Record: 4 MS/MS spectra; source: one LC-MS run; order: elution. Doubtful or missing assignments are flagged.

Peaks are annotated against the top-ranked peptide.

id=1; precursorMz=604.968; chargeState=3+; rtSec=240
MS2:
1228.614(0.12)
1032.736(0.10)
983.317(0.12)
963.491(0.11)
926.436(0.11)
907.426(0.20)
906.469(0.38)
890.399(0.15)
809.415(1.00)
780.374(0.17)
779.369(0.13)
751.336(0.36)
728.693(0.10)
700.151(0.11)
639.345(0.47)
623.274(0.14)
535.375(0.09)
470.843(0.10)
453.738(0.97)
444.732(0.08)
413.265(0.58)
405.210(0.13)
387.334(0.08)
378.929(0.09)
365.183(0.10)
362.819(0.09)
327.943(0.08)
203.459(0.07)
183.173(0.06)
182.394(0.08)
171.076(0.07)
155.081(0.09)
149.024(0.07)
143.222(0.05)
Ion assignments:
y9	809.415
y10^2	453.738
y7	639.345
y10	906.469
b11	907.426
y18^2	780.374
b11-NH3	890.399
y9^2	405.210
b9	779.369
y11	963.491
int. PP[+15.9949]GP	365.183
int. GP	155.081
int. P[+15.9949]G	171.076
Proposed peptide: VGPP[+15.9949]GPSGNAGPP[+15.9949]GPP[+15.9949]GPAGK - 0.30

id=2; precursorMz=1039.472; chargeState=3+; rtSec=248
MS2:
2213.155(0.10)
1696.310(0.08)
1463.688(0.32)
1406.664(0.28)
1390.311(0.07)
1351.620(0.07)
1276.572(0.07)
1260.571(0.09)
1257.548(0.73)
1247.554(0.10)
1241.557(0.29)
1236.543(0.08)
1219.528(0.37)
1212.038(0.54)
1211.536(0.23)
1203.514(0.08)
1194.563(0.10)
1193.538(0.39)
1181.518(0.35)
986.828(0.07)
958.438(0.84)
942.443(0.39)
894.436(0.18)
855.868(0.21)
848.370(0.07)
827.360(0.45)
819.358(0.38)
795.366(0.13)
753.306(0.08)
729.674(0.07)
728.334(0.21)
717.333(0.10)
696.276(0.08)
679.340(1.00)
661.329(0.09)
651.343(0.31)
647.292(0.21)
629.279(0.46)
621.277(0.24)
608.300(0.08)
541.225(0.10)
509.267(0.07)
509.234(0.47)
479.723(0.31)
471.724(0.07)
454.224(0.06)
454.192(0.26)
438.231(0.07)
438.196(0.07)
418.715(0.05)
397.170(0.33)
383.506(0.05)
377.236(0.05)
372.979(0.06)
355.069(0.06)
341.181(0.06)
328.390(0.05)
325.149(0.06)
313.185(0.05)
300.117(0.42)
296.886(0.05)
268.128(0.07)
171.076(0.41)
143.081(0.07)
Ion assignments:
b8	679.340
y10	958.438
y13	1257.548
int. P[+15.9949]GPP[+15.9949]GA	509.234
y13^2	629.279
y17^2	827.360
int. P[+15.9949]GE	300.117
int. P[+15.9949]G	171.076
y25^2	1219.528
int. PP[+15.9949]GE	397.170
b16	1463.688
y10^2	479.723
a8	651.343
b15	1406.664
y18^2	855.868
y10-CH4SO	894.436
y17-CH4SO^2	795.366
int. P[+15.9949]GEP[+15.9949]GA	541.225
y7	717.333
b8-H2O	661.329
b7	608.300
int. P[+15.9949]GPP[+15.9949]G	438.196
b5	438.231
int. P[+15.9949]G-CO	143.081
int. P[+15.9949]GP	268.128
b4	341.181
int. GPP[+15.9949]G	325.149
a4	313.185
Proposed peptide: GLP[+15.9949]GPP[+15.9949]GAP[+15.9949]GPQGFQGPP[+15.9949]GEP[+15.9949]GEP[+15.9949]GASGPM[+15.9949]GPR - 0.35

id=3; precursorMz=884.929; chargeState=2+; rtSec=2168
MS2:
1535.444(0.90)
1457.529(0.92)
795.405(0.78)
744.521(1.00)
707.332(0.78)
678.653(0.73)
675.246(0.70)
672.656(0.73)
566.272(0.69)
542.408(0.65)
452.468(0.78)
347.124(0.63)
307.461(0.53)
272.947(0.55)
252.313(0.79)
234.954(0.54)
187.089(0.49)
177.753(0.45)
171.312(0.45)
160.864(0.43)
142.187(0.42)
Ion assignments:
y6	795.405
Proposed peptide: DDIDRMVQEAERYK picked at isotope +1 - 0.60

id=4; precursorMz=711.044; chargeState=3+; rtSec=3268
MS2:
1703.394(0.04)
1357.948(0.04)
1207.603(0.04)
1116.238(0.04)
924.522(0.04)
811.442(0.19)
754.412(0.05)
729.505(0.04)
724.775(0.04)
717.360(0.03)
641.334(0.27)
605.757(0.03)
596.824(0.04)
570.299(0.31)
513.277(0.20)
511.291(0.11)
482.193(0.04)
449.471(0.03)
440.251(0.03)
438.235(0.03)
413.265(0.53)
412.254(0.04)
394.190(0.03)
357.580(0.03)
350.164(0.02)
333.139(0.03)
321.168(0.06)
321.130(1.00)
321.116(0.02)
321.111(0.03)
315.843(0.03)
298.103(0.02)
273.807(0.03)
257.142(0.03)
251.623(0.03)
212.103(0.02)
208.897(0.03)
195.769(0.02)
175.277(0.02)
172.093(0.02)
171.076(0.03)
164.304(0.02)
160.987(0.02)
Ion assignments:
y6	570.299
y7	641.334
y5	513.277
b10	811.442
b6	511.291
y7^2	321.168
b9	754.412
b14	1207.603
y10	924.522
a5	412.254
int. P[+15.9949]GPLG	438.235
b5	440.251
y5^2	257.142
Proposed peptide: GLP[+15.9949]GVAGSVGEP[+15.9949]GPLGIAGPP[+15.9949]GAR - 0.35

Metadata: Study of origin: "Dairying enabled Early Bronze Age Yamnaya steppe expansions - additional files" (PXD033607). Sample conditions: organism: Homo sapiens; material: dental calculus. Proteins were digested with trypsin. The measurements used Q Exactive HF as the mass spectrometer and HCD for fragmentation.